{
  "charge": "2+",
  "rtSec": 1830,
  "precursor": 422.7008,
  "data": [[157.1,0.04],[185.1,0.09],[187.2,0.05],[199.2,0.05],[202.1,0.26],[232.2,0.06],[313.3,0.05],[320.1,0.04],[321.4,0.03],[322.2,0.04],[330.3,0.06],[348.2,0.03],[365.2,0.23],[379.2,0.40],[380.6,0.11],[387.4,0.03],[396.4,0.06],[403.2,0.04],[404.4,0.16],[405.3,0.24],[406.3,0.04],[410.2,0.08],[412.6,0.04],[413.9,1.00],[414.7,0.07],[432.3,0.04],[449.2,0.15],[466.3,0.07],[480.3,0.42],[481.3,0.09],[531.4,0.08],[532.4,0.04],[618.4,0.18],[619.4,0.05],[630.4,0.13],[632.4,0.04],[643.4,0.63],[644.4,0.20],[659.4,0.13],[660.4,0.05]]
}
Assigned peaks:
mz,ion
157.1,y1-H2O
185.1,b2-NH3
202.1,b2
232.2,y2
322.2,y5²⁺
348.2,b3-NH3
365.2,b3
379.2,y3
413.9,precursor-H2O²⁺
449.2,b4-NH3
466.3,b4
480.3,y4
481.3,y4 isotope
643.4,y5
644.4,y5 isotope
Potential peptides:
* SNYTFGR - probable
Calculated mass: 843.3875 Da | Mass error: -0.6 ppm | Matched intensity: 66% | Bond coverage: 4 of 6

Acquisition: Material from Clostridioides difficile 050-P50-2011 was analysed. Conditions of this sample: material: cells (cytoplasmic proteome); genotype: wild type; treatment: high iron; dose: 15 µM iron; time: exponential growth phase; medium: Clostridium difficile minimal medium (CDMM). Proteins were digested with trypsin. Fragmentation by CID; spectra measured on LTQ Orbitrap Elite. The fragment scans are low resolution (about ±0.5 m/z).